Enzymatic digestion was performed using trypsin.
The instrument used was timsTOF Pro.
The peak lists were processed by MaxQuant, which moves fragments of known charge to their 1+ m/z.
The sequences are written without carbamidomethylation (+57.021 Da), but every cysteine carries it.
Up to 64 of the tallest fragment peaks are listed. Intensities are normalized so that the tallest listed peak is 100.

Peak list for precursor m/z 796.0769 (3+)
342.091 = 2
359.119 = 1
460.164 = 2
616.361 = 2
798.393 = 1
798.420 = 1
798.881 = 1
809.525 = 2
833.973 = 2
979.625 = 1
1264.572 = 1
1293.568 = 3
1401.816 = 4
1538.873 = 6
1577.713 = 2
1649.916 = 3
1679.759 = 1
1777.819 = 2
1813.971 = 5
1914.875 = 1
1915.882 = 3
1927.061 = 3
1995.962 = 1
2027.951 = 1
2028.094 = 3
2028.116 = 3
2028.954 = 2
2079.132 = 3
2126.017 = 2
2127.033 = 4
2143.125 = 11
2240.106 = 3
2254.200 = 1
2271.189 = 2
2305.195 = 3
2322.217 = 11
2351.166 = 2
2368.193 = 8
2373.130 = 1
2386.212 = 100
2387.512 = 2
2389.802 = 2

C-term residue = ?
Lysine, K.

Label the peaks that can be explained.
342.091 = b(3)-NH3; 359.119 = b(3); 460.164 = b(4); 616.361 = y(11) 2+; 809.525 = y(7); 833.973 = y(15) 2+; 979.625 = y(9); 1401.816 = y(13); 1538.873 = y(14); 1577.713 = b(14); 1649.916 = y(15)-NH3; 1777.819 = b(16); 1813.971 = y(16); 1914.875 = b(17); 1915.882 = b(17) isotope; 1927.061 = y(17); 2027.951 = b(18); 2028.116 = y(18); 2028.954 = b(18) isotope; 2079.132 = y(19)-CH4SO; 2127.033 = b(19); 2143.125 = y(19); 2240.106 = b(20); 2271.189 = y(20); 2386.212 = precursor

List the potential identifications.
1. DQDTLM[Oxidation]QHGIHDGLTVHLVIK - 0.99

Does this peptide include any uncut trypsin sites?
No missed sites.

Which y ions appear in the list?
y7, y9, y11, y13, y14, y15, y16, y17, y18, y19 and y20.

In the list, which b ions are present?
b3, b4, b14, b16, b17, b18, b19 and b20.

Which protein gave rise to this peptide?
Ubiquilin-2 (Ubqln2, Q9QZM0), residues 83 to 103.